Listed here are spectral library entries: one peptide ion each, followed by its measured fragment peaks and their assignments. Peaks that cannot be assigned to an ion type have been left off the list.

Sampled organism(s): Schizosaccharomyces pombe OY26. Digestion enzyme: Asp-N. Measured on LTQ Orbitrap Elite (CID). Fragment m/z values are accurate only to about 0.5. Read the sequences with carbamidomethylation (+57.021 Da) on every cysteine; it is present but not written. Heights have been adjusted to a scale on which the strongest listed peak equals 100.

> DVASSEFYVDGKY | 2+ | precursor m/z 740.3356
367.11|14 = y3;
482.25|93 = y4;
563.28|20 = y5-18;
581.25|57 = y5;
589.28|23 = b6;
633.37|30 = y11^2;
881.32|19 = b8-18;
891.45|53 = y7;
899.29|51 = b8;
998.39|100 = b9;
1020.38|26 = y8;
1107.42|25 = y9;
1170.43|20 = b11;
1194.43|33 = y10;
1265.52|44 = y11;
1298.53|40 = b12
Chance of being right: 99%

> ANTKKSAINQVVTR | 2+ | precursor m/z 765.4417
287.17|3 = b3;
375.12|3 = y3;
397.21|5 = b4-18;
525.37|2 = b5-18;
543.34|4 = b5;
602.32|8 = y5;
603.36|2 = y5 M+1;
612.38|2 = b6-18;
622.22|10 = y11^2;
672.81|13 = y12^2;
699.34|2 = y6-17;
701.36|5 = b7;
702.25|2 = b7 M+1;
716.38|31 = y6;
717.43|8 = y6 M+1;
814.35|5 = b8;
829.43|17 = y7;
830.43|7 = y7 M+1;
900.51|23 = y8;
901.65|9 = y8 M+1;
969.60|4 = y9-18;
987.48|100 = y9;
988.47|47 = y9 M+1;
1115.62|54 = y10;
1116.60|22 = y10 M+1;
1155.72|3 = b11;
1254.80|3 = b12
Chance of being right: 99%

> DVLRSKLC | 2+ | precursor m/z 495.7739
178.95|63 = y1;
215.12|8 = b2;
292.08|29 = y2;
389.13|35 = y6^2;
406.94|34 = b7^2;
420.13|9 = y3;
438.30|100 = y7^2;
507.17|8 = y4;
571.41|6 = b5;
663.30|17 = y5;
699.40|51 = b6;
700.36|24 = b6 M+1;
759.38|11 = y6-17;
776.49|35 = y6;
777.59|17 = y6 M+1;
794.53|36 = b7-18;
812.46|71 = b7;
813.50|31 = b7 M+1
Chance of being right: 99%

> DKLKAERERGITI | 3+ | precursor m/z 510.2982
226.09|5 = b2-18;
339.22|4 = b3-18;
357.40|3 = b3;
466.66|43 = b12^3;
472.41|72 = y12^3;
587.20|58 = y10^2;
643.77|100 = y11^2
Chance of being right: 99%

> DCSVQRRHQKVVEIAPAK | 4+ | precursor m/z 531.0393
315.38|65 = y3;
386.25|31 = y4;
499.31|96 = y5;
610.26|71 = y11^2;
616.27|73 = y16^3;
628.38|77 = y6;
629.37|35 = y6 M+1;
648.55|100 = b10^2;
698.34|76 = b11^2;
727.45|48 = y7;
728.60|16 = y7 M+1;
868.74|18 = b14^2;
903.89|24 = b15^2
Chance of being right: 99%